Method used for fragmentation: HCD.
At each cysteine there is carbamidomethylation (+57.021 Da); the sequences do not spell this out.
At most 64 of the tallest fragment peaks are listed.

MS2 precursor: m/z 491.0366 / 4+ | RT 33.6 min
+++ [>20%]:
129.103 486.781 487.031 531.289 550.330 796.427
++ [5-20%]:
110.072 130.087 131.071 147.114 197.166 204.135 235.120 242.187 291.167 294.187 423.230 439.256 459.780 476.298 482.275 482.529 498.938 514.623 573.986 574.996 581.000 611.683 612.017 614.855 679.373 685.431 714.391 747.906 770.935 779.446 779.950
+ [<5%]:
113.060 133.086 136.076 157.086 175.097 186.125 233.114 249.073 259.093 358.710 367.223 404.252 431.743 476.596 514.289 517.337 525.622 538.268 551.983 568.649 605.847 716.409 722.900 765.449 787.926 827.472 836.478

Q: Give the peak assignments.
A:
* 147.114 = y1
* 204.135 = y2
* 291.167 = y3
* 404.252 = y4
* 517.337 = y5
* 550.330 = y10++
* 679.373 = y12++
* 747.906 = y13++
* 498.938 = y13+++
* 796.427 = y14++
* 531.289 = y14+++
* 573.986 = y15+++
* 611.683 = y16+++
* 242.187 = b2
* 367.223 = b6++
* 431.743 = b7++
* 439.256 = b11+++
* 722.900 = b12++
* 482.275 = b12+++
* 779.446 = b13++
* 129.103 = y1-H2O
* 130.087 = y1-NH3
* 186.125 = y2-H2O
* 294.187 = b5-NH3++
* 716.409 = b6-NH3
* 358.710 = b6-NH3++
* 423.230 = b7-NH3++
* 714.391 = b12-NH3++
* 770.935 = b13-NH3++
* 827.472 = b14-NH3++
* 486.781 = p-NH3++++
* 235.120 = internal PH
* 259.093 = internal EE
* 476.298 = internal LKPH
* 110.072 = imm H
* 487.031 = p-NH3++++ isotope
* 612.017 = y16+++ isotope
* 779.950 = b13++ isotope

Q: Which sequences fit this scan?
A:
1. KLKPHEEPLRSEILSGK, 0.99

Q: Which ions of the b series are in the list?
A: b2, b6, b7, b11, b12 and b13.

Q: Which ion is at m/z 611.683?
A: For m/z 611.683, the assignment is y16+++: the last 16 residues (LKPHEEPLRSEILSGK), charge 3+.

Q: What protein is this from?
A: Tyrosine-protein phosphatase non-receptor type 9 (PTPN9, P43378), residues 79 to 95.